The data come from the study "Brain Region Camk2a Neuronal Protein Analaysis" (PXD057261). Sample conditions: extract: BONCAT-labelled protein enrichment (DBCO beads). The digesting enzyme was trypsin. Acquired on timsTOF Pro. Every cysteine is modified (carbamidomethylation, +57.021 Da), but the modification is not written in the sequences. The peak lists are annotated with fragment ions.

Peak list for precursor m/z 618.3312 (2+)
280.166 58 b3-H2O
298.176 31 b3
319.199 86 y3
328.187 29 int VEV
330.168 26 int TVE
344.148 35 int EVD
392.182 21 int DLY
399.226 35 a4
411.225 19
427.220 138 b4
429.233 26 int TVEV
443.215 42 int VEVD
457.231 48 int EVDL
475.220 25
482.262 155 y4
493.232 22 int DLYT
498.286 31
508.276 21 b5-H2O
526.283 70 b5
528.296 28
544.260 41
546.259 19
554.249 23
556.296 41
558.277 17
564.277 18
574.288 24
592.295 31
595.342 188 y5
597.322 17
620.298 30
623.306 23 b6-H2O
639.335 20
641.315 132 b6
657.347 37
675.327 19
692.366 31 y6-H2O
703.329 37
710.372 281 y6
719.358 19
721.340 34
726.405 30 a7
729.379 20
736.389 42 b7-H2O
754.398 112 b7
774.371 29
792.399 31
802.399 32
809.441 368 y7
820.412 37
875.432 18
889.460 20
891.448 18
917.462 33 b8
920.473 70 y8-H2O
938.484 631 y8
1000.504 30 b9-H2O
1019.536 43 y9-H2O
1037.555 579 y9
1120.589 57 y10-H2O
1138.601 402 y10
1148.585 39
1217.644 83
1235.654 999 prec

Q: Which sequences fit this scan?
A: PTVEVDLYTAK
Probability correct: 99%

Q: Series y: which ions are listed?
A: y3, y4, y5, y6, y7, y8, y9 and y10.